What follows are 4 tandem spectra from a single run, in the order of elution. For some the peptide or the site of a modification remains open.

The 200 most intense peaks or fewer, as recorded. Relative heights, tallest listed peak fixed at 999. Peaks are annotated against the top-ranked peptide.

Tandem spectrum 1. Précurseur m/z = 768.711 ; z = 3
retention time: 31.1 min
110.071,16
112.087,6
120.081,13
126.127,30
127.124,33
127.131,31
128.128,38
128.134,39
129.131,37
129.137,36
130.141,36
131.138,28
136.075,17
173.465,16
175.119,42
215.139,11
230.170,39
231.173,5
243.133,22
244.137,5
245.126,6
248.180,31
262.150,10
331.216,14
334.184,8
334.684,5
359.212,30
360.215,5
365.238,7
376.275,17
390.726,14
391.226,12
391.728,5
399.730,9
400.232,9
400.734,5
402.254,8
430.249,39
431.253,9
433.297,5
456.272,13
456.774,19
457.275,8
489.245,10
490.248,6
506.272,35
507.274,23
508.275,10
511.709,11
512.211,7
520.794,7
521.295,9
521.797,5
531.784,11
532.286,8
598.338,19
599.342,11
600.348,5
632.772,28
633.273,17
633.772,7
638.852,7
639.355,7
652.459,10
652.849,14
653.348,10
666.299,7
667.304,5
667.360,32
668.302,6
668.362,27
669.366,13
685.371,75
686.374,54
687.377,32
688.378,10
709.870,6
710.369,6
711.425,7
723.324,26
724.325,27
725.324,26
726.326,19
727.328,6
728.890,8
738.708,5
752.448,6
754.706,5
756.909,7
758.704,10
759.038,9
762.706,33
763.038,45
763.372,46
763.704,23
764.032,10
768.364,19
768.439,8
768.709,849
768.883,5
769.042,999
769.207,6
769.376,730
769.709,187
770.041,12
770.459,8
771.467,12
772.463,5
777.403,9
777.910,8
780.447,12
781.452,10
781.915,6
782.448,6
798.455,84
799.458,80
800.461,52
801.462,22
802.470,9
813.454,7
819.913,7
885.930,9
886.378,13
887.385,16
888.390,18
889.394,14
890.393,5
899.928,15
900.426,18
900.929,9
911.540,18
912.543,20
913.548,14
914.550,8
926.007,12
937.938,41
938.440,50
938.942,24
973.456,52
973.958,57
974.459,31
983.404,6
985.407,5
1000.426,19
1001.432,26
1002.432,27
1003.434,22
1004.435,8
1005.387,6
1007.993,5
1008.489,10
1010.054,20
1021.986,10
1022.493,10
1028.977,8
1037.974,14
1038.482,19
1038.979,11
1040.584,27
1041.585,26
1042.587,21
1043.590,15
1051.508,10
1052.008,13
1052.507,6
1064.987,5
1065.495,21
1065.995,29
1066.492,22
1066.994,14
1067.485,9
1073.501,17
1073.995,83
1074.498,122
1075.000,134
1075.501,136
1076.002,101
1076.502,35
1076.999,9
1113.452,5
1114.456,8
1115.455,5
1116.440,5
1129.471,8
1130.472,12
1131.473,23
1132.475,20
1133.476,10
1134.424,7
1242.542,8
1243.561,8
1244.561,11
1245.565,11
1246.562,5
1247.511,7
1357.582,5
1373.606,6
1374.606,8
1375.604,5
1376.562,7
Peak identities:
112.09,immonium R-NH3
120.08,immonium F
126.13,tag reporter
127.12,tag reporter
127.13,tag reporter
128.13,tag reporter
128.13,tag reporter
129.13,tag reporter
129.14,tag reporter
130.14,tag reporter
131.14,tag reporter
136.08,immonium Y
175.12,y1
215.14,internal IE-CO
230.17,cleaved tag
231.17,cleaved tag+i
243.13,internal IE
244.14,internal IE+i
245.13,y2-NH3
262.15,y2
331.22,a1
359.21,b1
360.22,b1+i
402.25,a2
430.25,b2
431.25,b2+i
489.25,y4-NH3
490.25,y4-NH3+i
506.27,y4
507.27,y4+i
508.28,y4+2i
598.34,b4
599.34,b4+i
600.35,b4+2i
632.77,y10^2
633.27,y10^2+i
633.77,y10^2+2i
666.30,y5
667.30,y5+i
667.36,b5-H2O
668.36,b5-H2O+i
669.37,b5-H2O+2i
685.37,b5
686.37,b5+i
687.38,b5+2i
688.38,b5+3i
723.32,y6
762.71,precursor-H2O^3
763.04,precursor-H2O^3+i
763.37,precursor-H2O^3+2i
763.70,precursor-H2O^3+3i
768.71,precursor^3
769.04,precursor^3+i
769.38,precursor^3+2i
769.71,precursor^3+3i
770.46,a6
780.45,b6-H2O
781.45,b6-H2O+i
798.46,b6
799.46,b6+i
800.46,b6+2i
801.46,b6+3i
886.38,y7
911.54,b7
912.54,b7+i
913.55,b7+2i
914.55,b7+3i
937.94,y16^2
938.44,y16^2+i
938.94,y16^2+2i
973.46,y17^2
973.96,y17^2+i
974.46,y17^2+2i
983.40,y8-NH3
1000.43,y8
1040.58,b8
1041.59,b8+i
1042.59,b8+2i
1043.59,b8+3i
1134.42,y9-NH3
1247.51,y10-NH3
1376.56,y11-NH3
Match: (tmt)-EAPASIIELENYGC(cam)PFSR and a sodium ion in place of a proton (+21.982 Da), position not fixed by the fragments
Match probability: 90%
Not ruled out: none
Protein: Succinate dehydrogenase [ubiquinone] flavoprotein subunit, mitochondrial (CTHT_0057970, G0SCP6)
Location: 146-163

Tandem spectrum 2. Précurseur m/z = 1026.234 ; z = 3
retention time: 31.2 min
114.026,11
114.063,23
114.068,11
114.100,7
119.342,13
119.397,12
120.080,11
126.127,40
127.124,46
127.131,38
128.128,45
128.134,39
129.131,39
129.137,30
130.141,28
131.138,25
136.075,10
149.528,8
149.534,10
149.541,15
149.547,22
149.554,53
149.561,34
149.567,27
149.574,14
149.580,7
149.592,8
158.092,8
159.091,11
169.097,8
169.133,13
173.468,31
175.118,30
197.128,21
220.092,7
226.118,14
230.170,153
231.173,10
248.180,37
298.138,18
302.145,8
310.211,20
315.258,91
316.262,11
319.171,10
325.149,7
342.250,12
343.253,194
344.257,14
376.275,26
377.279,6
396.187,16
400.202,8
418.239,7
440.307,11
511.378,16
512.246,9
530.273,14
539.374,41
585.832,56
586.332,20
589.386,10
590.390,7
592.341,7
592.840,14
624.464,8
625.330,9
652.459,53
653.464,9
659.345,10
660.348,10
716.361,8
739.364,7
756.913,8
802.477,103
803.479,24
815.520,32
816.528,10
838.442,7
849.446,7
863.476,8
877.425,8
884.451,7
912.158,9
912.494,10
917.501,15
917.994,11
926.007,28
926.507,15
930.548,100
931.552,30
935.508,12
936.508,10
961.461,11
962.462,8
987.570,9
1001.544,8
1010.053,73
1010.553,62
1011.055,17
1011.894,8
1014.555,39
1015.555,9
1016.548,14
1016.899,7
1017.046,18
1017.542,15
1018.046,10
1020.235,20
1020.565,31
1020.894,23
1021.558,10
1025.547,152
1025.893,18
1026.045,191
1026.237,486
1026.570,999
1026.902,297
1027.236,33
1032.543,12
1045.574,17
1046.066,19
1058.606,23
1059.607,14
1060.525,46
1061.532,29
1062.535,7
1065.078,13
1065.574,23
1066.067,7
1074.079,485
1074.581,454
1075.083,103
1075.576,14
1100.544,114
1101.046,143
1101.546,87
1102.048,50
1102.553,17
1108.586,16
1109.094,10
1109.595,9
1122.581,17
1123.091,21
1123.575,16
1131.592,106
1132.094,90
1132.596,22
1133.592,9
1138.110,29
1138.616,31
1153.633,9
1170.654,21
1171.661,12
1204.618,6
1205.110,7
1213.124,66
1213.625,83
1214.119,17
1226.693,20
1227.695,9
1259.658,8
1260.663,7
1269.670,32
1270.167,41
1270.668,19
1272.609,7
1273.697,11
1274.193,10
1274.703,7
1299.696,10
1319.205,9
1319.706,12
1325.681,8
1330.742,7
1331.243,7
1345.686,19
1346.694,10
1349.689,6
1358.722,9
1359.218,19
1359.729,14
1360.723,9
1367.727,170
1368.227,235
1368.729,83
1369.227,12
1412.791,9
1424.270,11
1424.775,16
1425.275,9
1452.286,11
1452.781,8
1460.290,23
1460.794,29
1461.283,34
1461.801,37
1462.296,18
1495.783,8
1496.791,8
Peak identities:
126.13,tag reporter
127.12,tag reporter
127.13,tag reporter
128.13,tag reporter
128.13,tag reporter
129.13,tag reporter
129.14,tag reporter
130.14,tag reporter
131.14,tag reporter
136.08,immonium Y
158.09,y1-NH3
169.10,internal AP
169.13,internal PV-CO
175.12,y1
197.13,internal PV
226.12,internal PQ
230.17,cleaved tag
231.17,cleaved tag+i
302.15,y3-NH3
310.21,internal PVL
315.26,a1
316.26,a1+i
319.17,y3
343.25,b1
344.26,b1+i
418.24,y4
440.31,b2
511.38,a3
539.37,b3
585.83,y11^2
586.33,y11^2+i
624.46,a4
652.46,b4
653.46,b4+i
756.91,y15^2
802.48,y8
803.48,y8+i
815.52,b5
816.53,b5+i
912.16,y27^3
912.49,y27^3+i
917.50,y9
926.01,y18^2
926.51,y18^2+i
930.55,b6
931.55,b6+i
987.57,b7
1001.54,y20-NH3^2
1010.05,y20^2
1010.55,y20^2+i
1011.06,y20^2+2i
1014.56,y10
1015.56,y10+i
1020.24,precursor-H2O^3
1020.57,precursor-H2O^3+i
1020.89,precursor-H2O^3+2i
1026.24,precursor^3
1026.57,precursor^3+i
1026.90,precursor^3+2i
1027.24,precursor^3+3i
1045.57,y21^2
1058.61,b8
1059.61,b8+i
1065.08,y22-H2O^2
1065.57,y22-NH3^2
1066.07,y22-NH3^2+i
1074.08,y22^2
1074.58,y22^2+i
1075.08,y22^2+2i
1075.58,y22^2+3i
1122.58,y23-H2O^2
1123.09,y23-H2O^2+i
1131.59,y23^2
1132.09,y23^2+i
1132.60,y23^2+2i
1138.11,b20^2
1138.62,b20^2+i
1153.63,y11-NH3
1170.65,y11
1171.66,y11+i
1204.62,y24-NH3^2
1205.11,y24-NH3^2+i
1213.12,y24^2
1213.63,y24^2+i
1214.12,y24^2+2i
1226.69,b10
1227.70,b10+i
1269.67,y25^2
1270.17,y25^2+i
1270.67,y25^2+2i
1273.70,b23^2
1274.19,b23^2+i
1274.70,b23^2+2i
1319.21,y26^2
1319.71,y26^2+i
1325.68,y13-NH3
1358.72,y27-H2O^2
1359.22,y27-NH3^2
1359.73,y27-NH3^2+i
1367.73,y27^2
1368.23,y27^2+i
1368.73,y27^2+2i
1369.23,y27^2+3i
1495.78,y15-NH3
1496.79,y15-NH3+i
Match: (tmt)-LPVLYN(deam)GAPAPQLGLGDRPDSLAIVSGR
Match probability: 99%
Not ruled out: none
Modifications: a TMT 6/10/11-plex tag on the N-terminus and deamidation on N6
Protein: Putative GTP binding protein (CTHT_0012160, G0S131)
Location: 44-71

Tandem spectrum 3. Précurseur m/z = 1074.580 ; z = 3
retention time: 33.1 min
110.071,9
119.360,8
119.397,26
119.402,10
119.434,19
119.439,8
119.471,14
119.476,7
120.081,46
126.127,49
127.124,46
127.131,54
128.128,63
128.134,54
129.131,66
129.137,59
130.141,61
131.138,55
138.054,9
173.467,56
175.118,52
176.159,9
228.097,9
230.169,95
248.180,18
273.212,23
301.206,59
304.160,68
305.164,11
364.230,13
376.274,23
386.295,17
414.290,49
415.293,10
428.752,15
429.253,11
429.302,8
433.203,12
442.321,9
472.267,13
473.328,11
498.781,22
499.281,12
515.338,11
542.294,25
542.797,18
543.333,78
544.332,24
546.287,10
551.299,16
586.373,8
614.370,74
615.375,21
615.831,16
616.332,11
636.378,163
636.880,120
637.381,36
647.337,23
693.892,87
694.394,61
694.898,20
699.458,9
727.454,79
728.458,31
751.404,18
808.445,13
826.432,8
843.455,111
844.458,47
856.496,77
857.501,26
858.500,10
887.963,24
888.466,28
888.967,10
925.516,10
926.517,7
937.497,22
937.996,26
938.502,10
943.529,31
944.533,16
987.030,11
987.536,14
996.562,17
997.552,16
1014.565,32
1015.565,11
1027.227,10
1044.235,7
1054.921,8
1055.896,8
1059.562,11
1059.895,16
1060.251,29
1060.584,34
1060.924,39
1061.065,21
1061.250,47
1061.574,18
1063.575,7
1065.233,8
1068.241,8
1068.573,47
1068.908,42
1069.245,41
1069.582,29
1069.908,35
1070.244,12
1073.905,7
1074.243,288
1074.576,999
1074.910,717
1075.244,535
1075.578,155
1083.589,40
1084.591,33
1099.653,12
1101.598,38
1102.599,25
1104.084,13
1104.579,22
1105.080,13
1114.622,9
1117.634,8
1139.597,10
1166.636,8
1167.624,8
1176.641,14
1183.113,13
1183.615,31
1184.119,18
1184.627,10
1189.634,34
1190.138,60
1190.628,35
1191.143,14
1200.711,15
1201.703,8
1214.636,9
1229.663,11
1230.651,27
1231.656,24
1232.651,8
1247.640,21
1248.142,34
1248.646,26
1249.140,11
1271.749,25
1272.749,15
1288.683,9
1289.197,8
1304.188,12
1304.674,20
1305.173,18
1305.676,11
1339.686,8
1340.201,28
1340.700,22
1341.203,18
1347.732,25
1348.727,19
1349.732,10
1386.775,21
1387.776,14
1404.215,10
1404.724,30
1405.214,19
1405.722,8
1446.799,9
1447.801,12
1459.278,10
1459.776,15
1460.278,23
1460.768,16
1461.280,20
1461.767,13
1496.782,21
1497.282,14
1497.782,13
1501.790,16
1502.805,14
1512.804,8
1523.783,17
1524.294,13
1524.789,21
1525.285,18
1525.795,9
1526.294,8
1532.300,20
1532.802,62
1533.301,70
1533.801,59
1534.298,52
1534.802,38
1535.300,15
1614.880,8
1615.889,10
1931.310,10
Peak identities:
120.08,immonium F
126.13,tag reporter
127.12,tag reporter
127.13,tag reporter
128.13,tag reporter
128.13,tag reporter
129.13,tag reporter
129.14,tag reporter
130.14,tag reporter
131.14,tag reporter
175.12,y1
230.17,cleaved tag
273.21,a1
301.21,b1
304.16,y2
305.16,y2+i
386.30,a2
414.29,b2
415.29,b2+i
429.30,internal AK(tmt)
433.20,y3
515.34,a3
543.33,b3
544.33,b3+i
546.29,y4
586.37,a4
614.37,b4
615.38,b4+i
636.38,y9^2
636.88,y9^2+i
637.38,y9^2+2i
647.34,y5
693.89,y10^2
694.39,y10^2+i
694.90,y10^2+2i
699.46,a5
727.45,b5
728.46,b5+i
751.40,y11^2
826.43,y7-NH3
843.46,y7
844.46,y7+i
856.50,b6
857.50,b6+i
858.50,b6+2i
887.96,y13^2
888.47,y13^2+i
888.97,y13^2+2i
925.52,b7-H2O
926.52,b7-H2O+i
937.50,y14^2
938.00,y14^2+i
938.50,y14^2+2i
943.53,b7
944.53,b7+i
987.03,y15^2
987.54,y15^2+i
996.56,b8-H2O
1014.57,b8
1015.57,b8+i
1068.24,precursor-H2O^3
1068.57,precursor-NH3^3
1068.91,precursor-NH3^3+i
1069.25,precursor-NH3^3+2i
1069.58,precursor-NH3^3+3i
1074.24,precursor^3
1074.58,precursor^3+i
1074.91,precursor^3+2i
1075.24,precursor^3+3i
1083.59,b9-H2O
1084.59,b9-H2O+i
1101.60,b9
1102.60,b9+i
1104.08,y17^2
1104.58,y17^2+i
1105.08,y17^2+2i
1139.60,y18^2
1183.11,y19^2
1183.62,y19^2+i
1184.12,y19^2+2i
1184.63,y19^2+3i
1189.63,b18^2
1190.14,b18^2+i
1200.71,y8
1230.65,b10-H2O
1231.66,b10-H2O+i
1232.65,b10-H2O+2i
1247.64,y20^2
1248.14,y20^2+i
1248.65,y20^2+2i
1249.14,y20^2+3i
1271.75,y9
1272.75,y9+i
1304.19,y21^2
1339.69,y22^2
1347.73,b11
1348.73,b11+i
1349.73,b11+2i
1386.78,y10
1387.78,y10+i
1404.22,y23^2
1404.72,y23^2+i
1405.21,y23^2+2i
1405.72,y23^2+3i
1446.80,b12
1447.80,b12+i
1459.28,b23^2
1459.78,b23^2+i
1460.28,b23^2+2i
1460.77,b23^2+3i
1501.79,y11
1502.81,y11+i
1614.88,y12
1615.89,y12+i
Match: (tmt)-AIEAIESASFVVC(cam)LDDAK(tmt)PVTLEER at M+1
Match probability: 99%
Not ruled out: none
Modifications: a TMT 6/10/11-plex tag on the N-terminus, carbamidomethylation on C13 and a TMT 6/10/11-plex tag on K18
Protein: Carnitine O-acetyltransferase, mitochondrial (CTHT_0034140, G0S646)
Location: 269-293

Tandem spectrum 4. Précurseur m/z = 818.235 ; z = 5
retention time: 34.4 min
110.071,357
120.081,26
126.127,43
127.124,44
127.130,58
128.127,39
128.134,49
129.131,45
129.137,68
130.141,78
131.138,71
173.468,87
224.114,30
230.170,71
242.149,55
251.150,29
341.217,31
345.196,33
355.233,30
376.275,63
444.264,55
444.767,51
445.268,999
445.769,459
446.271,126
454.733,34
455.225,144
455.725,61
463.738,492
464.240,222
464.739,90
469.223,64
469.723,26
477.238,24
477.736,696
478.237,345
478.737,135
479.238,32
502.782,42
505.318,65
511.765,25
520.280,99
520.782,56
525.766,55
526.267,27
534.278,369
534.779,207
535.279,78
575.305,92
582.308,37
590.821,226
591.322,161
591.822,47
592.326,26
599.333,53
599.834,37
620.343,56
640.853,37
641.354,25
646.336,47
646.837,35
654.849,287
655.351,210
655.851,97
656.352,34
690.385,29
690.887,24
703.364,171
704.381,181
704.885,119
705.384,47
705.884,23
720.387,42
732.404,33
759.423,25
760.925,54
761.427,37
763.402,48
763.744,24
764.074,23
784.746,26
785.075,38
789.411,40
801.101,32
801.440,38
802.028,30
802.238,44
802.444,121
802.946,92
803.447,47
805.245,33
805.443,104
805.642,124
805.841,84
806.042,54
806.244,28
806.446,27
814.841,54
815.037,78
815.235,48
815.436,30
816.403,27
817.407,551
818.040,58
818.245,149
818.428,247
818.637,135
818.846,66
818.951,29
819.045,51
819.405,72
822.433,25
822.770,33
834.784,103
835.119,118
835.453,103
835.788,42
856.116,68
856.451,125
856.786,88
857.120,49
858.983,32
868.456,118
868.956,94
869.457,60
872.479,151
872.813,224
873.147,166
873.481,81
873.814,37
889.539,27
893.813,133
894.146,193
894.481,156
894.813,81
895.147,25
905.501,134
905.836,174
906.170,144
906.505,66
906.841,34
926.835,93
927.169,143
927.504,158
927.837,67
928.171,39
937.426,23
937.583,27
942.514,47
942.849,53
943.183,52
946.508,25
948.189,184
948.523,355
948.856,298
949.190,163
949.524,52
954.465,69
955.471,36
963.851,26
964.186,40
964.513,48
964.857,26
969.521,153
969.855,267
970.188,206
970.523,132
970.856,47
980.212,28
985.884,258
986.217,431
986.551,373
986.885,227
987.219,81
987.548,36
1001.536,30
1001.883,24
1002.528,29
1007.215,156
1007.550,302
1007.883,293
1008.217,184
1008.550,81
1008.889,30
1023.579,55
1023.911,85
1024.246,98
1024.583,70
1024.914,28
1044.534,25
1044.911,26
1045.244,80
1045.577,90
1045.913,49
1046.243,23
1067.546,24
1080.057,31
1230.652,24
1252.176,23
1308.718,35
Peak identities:
110.07,immonium H
120.08,immonium F
126.13,tag reporter
127.12,tag reporter
127.13,tag reporter
128.13,tag reporter
128.13,tag reporter
129.13,tag reporter
129.14,tag reporter
130.14,tag reporter
131.14,tag reporter
230.17,cleaved tag
242.15,internal LQ
251.15,internal HL
341.22,internal LQV
345.20,b1
355.23,internal LLQ
376.28,y1
444.26,b2
445.27,y5^2
445.77,y5^2+i
446.27,y5^2+2i
469.22,b6-NH3^2
469.72,b6-NH3^2+i
477.74,b6^2
478.24,b6^2+i
478.74,b6^2+2i
479.24,b6^2+3i
502.78,y6^2
505.32,y2
525.77,b7-NH3^2
526.27,b7-NH3^2+i
534.28,b7^2
534.78,b7^2+i
535.28,b7^2+2i
575.31,b3
582.31,b8-NH3^2
590.82,b8^2
591.32,b8^2+i
591.82,b8^2+2i
592.33,b8^2+3i
620.34,y3
646.34,y9^2
646.84,y9^2+i
654.85,b9^2
655.35,b9^2+i
655.85,b9^2+2i
656.35,b9^2+3i
703.36,b4
704.38,b10^2
704.89,b10^2+i
705.38,b10^2+2i
705.88,b10^2+3i
759.42,y4-NH3
760.93,b11^2
761.43,b11^2+i
802.44,b12-H2O^2
802.95,b12-H2O^2+i
803.45,b12-H2O^2+2i
856.45,y20^3
856.79,y20^3+i
857.12,y20^3+2i
858.98,b13-H2O^2
868.46,y13^2
868.96,y13^2+i
869.46,y13^2+2i
954.47,b6
955.47,b6+i
1045.24,y25^3
1045.58,y25^3+i
1045.91,y25^3+2i
1046.24,y25^3+3i
1067.55,b7
Match: (tmt)-DVMQNHLLQVLTLLAM(ox)ER(cit)PISFSAEDIRDEK(tmt)
Match probability: 75%
Not ruled out: (tmt)-DVMQNHLLQVLTLLAM(ox)ERPISFSAEDIRDEK(tmt) at M+1 (10%)
Protein: Glucose-6-phosphate 1-dehydrogenase (CTHT_0057650, G0SCL4)
Location: 245-275

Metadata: In terms of species, the sample is from Thermochaetoides thermophila. The digest was prepared with trypsin. Note that the data were acquired on Q Exactive Plus with HCD fragmentation.